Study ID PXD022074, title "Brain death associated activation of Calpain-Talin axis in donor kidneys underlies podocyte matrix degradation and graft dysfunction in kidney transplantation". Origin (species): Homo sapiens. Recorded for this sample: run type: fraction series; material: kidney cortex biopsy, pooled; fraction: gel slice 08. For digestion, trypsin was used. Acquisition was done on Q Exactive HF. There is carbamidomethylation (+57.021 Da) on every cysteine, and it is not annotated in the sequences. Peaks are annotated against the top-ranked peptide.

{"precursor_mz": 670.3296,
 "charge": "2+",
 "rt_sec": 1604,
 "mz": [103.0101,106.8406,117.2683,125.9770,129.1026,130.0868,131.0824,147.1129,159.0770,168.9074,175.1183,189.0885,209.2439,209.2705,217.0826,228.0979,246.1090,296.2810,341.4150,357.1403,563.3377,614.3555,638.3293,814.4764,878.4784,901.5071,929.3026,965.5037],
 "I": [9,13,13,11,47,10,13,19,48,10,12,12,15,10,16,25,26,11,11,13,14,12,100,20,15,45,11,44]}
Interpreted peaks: 129.1026 is y1-H2O; 130.0868 is y1-NH3; 131.0824 is a2; 147.1129 is y1; 159.0770 is b2; 228.0979 is b3-H2O; 246.1090 is b3; 357.1403 is b4-H2O; 563.3377 is y4; 638.3293 is precursor-CH4SO++; 814.4764 is y7-CH4SO; 878.4784 is y7; 901.5071 is y8-CH4SO; 965.5037 is y8
Call: TGSESSIDRLM[Oxidation]K 99%
Formula: C53H94N16O22S
Precursor mass error: -0.2 ppm
Explained intensity: 73%
Bond coverage: 6 of 11
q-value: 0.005
Precursor neutral mass: 1338.645 Da